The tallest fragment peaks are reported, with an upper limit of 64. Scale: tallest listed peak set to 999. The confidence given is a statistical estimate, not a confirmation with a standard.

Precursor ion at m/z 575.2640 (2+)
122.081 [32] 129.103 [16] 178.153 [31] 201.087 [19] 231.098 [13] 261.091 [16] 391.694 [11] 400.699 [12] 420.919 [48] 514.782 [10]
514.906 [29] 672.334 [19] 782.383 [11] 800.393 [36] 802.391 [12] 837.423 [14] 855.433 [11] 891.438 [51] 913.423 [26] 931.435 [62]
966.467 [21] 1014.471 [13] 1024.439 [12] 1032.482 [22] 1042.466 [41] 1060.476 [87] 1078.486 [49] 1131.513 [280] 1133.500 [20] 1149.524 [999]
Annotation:
| m/z | ion |
|---|---|
| 891.44 | y7 |
| 672.33 | b5 |
| 800.39 | b6 +Q |
| 400.70 | b6^2+ |
| 931.44 | b7 +M |
| 1060.48 | b8 +E |
| 201.09 | y2-H2O |
| 782.38 | b6-H2O |
| 391.69 | b6-H2O^2+ |
| 913.42 | b7-H2O |
| 1042.47 | b8-H2O |
| 231.10 | a2 |
| 1032.48 | a8 |
| 1149.52 | prec |
Best hit: EEERKQMEA
Posterior probability: 0.99
Mods: none | Precursor error: +0.2 ppm | Share of listed intensity explained: 70% | Cleavages seen: 5 of 8 | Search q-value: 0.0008 | Protein's organism: Homo sapiens | Residues whose order the peaks leave open: E3-K5

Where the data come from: The sample was obtained from Homo sapiens. Sample details: strain: HCT116; material: colon cancer cells. Sample preparation did not include digestion with a protease. The data come from Orbitrap Fusion Lumos.